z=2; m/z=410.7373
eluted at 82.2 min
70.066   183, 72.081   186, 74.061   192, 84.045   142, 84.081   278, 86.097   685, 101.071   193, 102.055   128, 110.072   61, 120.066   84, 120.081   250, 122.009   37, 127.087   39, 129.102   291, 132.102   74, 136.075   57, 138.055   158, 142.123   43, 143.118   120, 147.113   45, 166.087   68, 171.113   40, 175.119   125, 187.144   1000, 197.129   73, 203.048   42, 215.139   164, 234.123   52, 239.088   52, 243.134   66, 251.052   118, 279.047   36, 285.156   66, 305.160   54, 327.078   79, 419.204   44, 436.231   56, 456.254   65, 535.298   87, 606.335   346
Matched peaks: 72.081 is imm(V), 74.061 is a1, 86.097 is imm(L/I), 120.081 is imm(F), 143.118 is internal AV-CO, 171.113 is internal AV, 175.119 is y1, 187.144 is a2, 197.129 is b2-H2O, 215.139 is b2, 285.156 is internal AVN, 305.160 is y2-NH3, 419.204 is y3-NH3, 436.231 is y3, 535.298 is y4, 606.335 is y5
Best hit: TLAVNFR (confidence 0.99)
Modifications: none
Error: -0.3 ppm
Matched intensity: 59%
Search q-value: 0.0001
Protein's organism: Homo sapiens
Measured neutral mass: 819.460 Da

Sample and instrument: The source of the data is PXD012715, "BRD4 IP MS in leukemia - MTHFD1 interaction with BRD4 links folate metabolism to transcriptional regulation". The sample material stems from Homo sapiens. The sample was digested using trypsin. The instrument in this experiment was Q Exactive; ions were fragmented by HCD.